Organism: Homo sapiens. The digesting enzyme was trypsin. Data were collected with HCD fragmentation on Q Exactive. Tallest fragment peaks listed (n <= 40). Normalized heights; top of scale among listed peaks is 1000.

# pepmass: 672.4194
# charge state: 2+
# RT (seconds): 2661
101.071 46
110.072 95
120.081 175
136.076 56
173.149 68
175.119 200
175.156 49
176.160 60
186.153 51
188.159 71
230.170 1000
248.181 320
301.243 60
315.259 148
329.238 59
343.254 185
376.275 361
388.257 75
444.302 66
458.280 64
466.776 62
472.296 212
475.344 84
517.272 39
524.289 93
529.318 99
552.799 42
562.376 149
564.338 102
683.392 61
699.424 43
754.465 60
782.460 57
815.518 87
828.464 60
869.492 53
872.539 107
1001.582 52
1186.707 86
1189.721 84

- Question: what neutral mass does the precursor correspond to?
  The m/z less the proton mass (1.00728), all multiplied by 2, is 1342.824 Da.

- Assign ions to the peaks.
    376.28 y1
  872.54 y6
  1001.58 y7
  343.25 b1
  472.30 b2
  699.42 b4
  782.46 b5-H2O
  315.26 a1
  444.30 a2
  230.17 cleaved tag

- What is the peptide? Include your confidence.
  1) (tmt)-IENITAPK(tmt) (very likely, 95%)

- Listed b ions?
  b1, b2 and b4.

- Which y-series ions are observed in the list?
  y1, y6 and y7.